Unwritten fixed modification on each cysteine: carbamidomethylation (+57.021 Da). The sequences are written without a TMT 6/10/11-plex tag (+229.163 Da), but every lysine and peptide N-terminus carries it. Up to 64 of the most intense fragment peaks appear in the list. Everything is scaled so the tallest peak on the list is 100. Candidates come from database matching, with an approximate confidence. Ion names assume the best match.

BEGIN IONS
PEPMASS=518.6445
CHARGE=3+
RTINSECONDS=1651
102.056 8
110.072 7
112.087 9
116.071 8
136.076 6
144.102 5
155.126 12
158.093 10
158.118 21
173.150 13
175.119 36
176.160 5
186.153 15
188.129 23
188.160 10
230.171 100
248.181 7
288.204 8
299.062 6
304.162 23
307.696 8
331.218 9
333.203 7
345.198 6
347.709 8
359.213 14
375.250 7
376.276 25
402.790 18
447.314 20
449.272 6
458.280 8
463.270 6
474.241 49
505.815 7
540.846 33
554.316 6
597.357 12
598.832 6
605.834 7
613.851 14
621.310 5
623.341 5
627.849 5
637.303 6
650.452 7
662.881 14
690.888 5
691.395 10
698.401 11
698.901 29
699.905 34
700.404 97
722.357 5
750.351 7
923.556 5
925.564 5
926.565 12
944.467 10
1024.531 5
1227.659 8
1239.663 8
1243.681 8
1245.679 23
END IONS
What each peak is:
y1	376.276
y2	447.314
y3++	402.790
y5++	540.846
b1	359.213
b2	474.241
b3	621.310
b4	750.351
a1	331.218
a4	722.357
imm(E)	102.056
whole tag	230.171
Proposed peptides:
#1 EDFEKAK (0.99)
Molecular formula: C62[13C]12H119N12[15N]3O20
Precursor mass error: +3.0 ppm
Matched intensity: 31%
Bonds covered: 6 of 6
Source protein: Myosin-4 (Myh4, Q5SX39)
Location: 858-864
Observed mass: 1552.912 Da
Residues whose order the peaks leave open: none

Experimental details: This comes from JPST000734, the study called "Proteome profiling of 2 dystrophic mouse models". Sample from Mus musculus. Experimental condition: strain: C57BL/6 background; material: tibialis anterior muscle; health: mixed: healthy and Duchenne muscular dystrophy models; time: 16 weeks of age; multiplexed genotypes: wild type, mdx, mdx52 (3 mice each); fraction: IEF fraction 62. The protein sample was treated with trypsin for digestion. MS instrument: Q Exactive | fragmentation: HCD.